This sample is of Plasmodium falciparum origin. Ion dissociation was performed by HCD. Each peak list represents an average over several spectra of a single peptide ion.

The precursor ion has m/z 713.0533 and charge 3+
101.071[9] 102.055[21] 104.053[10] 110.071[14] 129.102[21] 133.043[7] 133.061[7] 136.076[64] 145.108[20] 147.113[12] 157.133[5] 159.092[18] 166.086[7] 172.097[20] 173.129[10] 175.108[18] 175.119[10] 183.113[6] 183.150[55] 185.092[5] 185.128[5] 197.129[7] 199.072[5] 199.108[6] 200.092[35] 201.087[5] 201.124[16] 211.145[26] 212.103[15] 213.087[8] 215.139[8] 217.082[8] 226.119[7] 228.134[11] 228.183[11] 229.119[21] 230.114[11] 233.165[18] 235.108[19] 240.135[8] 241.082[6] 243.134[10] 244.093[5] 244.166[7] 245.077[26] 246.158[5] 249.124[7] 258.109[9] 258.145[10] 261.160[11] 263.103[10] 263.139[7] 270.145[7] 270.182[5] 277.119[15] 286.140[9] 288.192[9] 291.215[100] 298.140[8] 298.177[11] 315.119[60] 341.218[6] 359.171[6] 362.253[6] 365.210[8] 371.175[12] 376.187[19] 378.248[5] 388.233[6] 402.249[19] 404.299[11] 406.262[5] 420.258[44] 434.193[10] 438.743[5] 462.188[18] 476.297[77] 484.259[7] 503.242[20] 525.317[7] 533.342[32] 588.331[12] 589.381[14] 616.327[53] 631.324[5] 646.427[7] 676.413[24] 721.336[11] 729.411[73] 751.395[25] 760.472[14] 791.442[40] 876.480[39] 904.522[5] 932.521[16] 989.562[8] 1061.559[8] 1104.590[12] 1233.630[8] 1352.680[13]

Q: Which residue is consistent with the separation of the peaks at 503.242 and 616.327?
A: The spacing comes out at 113.085. That corresponds to leucine or isoleucine (L/I), residue mass 113.084.

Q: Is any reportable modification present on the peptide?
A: Yes, it has an iTRAQ 4-plex tag on the N-terminus, carbamidomethylation on C3 and an iTRAQ 4-plex tag on K16.

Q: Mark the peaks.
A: y1 (291.215), y3 (476.297), y4 (589.381), y5 (676.413), y6 (791.442), y7 (904.522), b1 (246.158), b3 (503.242), b4 (616.327), b5 (729.411), b6 (876.480), b7 (989.562), b8 (1104.590), b9 (1233.630), y2-NH3 (388.233), a4 (588.331), int. PC[Carbamidomethyl]I (371.175), int. FID (376.187), int. PC[Carbamidomethyl]II (484.259), int. PC[Carbamidomethyl]IIF (631.324), imm. E (102.055), imm. C(cam) (133.043), intact tag (145.108)

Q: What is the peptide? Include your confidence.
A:
  [iTRAQ4plex]-TPC[Carbamidomethyl]IIFIDEIDSIANK[iTRAQ4plex], probability 99%

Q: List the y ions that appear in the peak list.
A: y1, y3, y4, y5, y6 and y7.